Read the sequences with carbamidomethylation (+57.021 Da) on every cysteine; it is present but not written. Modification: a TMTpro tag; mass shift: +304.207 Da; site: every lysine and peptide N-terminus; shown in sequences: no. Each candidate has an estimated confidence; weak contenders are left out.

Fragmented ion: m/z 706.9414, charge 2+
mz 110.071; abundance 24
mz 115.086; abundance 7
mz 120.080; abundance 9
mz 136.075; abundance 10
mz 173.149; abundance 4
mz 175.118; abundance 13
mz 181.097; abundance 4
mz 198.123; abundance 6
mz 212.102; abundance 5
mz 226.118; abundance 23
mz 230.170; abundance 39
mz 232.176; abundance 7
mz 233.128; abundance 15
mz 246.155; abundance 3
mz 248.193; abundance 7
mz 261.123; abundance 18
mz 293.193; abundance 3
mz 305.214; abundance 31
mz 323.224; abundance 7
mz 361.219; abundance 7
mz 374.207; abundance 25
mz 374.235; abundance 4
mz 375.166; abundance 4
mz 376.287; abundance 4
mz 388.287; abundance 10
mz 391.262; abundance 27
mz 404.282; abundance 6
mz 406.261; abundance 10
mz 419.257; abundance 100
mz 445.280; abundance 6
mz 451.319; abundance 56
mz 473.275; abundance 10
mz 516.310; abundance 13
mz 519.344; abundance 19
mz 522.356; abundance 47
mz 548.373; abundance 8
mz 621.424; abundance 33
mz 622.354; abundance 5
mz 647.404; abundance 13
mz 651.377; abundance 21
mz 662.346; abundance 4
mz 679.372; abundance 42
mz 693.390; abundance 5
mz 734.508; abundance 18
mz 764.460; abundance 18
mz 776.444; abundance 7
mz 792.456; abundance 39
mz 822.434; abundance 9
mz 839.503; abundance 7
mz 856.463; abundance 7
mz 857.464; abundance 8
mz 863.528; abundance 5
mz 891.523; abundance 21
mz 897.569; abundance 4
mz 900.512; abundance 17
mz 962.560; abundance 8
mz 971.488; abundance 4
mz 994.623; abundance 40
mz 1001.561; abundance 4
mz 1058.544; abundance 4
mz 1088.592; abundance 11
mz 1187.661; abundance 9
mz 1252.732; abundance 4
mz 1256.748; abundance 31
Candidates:
- NPYLVAK (near certain)
PTMs: only the fixed ones
Error: -0.1 ppm
Share of listed intensity explained: 61%
Bonds covered: 6 of 6
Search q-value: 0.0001
Order taken from the database: none
Labelled peaks: 136.08 imm. Y, 233.13 PY-CO internal, 261.12 PY internal, 305.21 tag ion, 374.21 PYL internal, 391.26 a(1), 419.26 b(1), 451.32 y(1), 473.28 PYLV internal, 516.31 b(2), 522.36 y(2), 621.42 y(3), 651.38 a(3), 662.35 b(3)-NH3, 679.37 b(3), 734.51 y(4), 764.46 a(4), 792.46 b(4), 863.53 a(5), 891.52 b(5), 897.57 y(5), 962.56 b(6), 994.62 y(6)

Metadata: The sample is from Mus musculus. The sample: material: chondrocytes; extract: total protein (unenriched); fraction: 04. Enzyme: trypsin. These spectra were measured on Orbitrap Fusion Lumos.